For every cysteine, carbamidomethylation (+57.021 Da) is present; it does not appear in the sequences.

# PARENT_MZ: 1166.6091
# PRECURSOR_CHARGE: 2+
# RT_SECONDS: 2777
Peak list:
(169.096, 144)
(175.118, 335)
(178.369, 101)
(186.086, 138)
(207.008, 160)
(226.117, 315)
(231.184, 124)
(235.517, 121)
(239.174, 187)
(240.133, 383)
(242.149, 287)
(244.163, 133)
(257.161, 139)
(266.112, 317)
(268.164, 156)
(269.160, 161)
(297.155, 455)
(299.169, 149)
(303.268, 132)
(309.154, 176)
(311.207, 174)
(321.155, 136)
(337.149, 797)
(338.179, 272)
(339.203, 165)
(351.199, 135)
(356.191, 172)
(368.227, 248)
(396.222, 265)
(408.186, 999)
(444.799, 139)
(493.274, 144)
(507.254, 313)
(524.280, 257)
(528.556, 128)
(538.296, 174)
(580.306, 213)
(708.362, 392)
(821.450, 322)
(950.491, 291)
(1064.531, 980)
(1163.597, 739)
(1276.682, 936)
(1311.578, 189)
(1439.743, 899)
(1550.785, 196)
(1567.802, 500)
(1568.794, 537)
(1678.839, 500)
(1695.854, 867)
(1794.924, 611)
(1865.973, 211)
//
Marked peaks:
169.10 → PA internal
175.12 → y1
186.09 → QG internal
226.12 → GPA internal
240.13 → PAA internal
242.15 → b2
297.16 → GPAA internal
299.17 → b3
321.16 → y2-NH3
338.18 → y2
339.20 → PAAV internal
356.19 → VQQ internal
368.23 → a4
396.22 → b4
538.30 → b6
580.31 → y4
708.36 → y5
821.45 → y6
950.49 → y7
1064.53 → y8
1163.60 → y9
1276.68 → y10
1439.74 → y11
1550.79 → y12-NH3
1567.80 → y12
1568.79 → y12 isotope
1678.84 → y13-NH3
1695.85 → y13
1794.92 → y14
1865.97 → y15
Top candidate: IQGPAAVQQYLVNEIQE[Methyl]VYR
Match confidence: good
Other possibilities: nothing close
Chemical formula: C105H166N28O32; Calculated monoisotopic mass: 2331.2223 Da; Explained intensity: 70%; Cleavages seen: 17 of 19; Protein: DNA-directed RNA polymerase subunit beta' (rpoC, A5FIJ4); Residues: 1229-1248

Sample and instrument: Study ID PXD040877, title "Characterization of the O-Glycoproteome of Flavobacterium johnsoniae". Biological source: Flavobacterium johnsoniae UW101. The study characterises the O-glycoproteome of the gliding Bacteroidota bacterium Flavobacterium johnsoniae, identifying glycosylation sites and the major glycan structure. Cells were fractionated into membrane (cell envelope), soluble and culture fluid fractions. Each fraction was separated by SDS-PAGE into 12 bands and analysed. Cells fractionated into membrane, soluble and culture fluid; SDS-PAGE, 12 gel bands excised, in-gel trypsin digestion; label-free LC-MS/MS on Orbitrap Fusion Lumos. Digestion enzyme: trypsin. Instrument used: Orbitrap Fusion Lumos.